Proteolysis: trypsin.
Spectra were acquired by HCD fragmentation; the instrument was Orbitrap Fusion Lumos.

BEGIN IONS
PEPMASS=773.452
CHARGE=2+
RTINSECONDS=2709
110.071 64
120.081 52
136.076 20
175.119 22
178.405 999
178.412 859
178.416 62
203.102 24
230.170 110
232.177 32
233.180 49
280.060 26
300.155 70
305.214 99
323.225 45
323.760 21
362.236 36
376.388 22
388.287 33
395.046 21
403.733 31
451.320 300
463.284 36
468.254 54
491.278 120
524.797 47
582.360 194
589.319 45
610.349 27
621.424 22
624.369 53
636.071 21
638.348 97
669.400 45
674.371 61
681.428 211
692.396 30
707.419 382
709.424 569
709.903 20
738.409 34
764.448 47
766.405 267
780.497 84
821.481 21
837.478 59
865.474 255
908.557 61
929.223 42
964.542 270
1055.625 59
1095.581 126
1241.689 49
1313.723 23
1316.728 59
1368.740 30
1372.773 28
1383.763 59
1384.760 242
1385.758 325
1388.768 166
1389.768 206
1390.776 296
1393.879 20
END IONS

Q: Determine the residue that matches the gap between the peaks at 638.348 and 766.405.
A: The gap is 128.057, which matches glutamine (Q), residue mass 128.059.

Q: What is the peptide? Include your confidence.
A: (tmtpro)-GEFQVVMK(tmtpro)
Estimated probability: 0.99
Also possible: none close

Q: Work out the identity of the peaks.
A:
F immonium: 120.081
cleaved tag: 305.214
b(1): 362.236
y(1): 451.320
a(2): 463.284
b(2): 491.278
y(2): 582.360
a(3): 610.349
b(3): 638.348
y(3): 681.428
a(4): 738.409
precursor-H2O^2: 764.448
b(4): 766.405
y(4): 780.497
a(5): 837.478
b(5): 865.474
y(5): 908.557
b(6): 964.542
y(6): 1055.625
b(7): 1095.581

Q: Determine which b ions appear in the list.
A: b1, b2, b3, b4, b5, b6 and b7.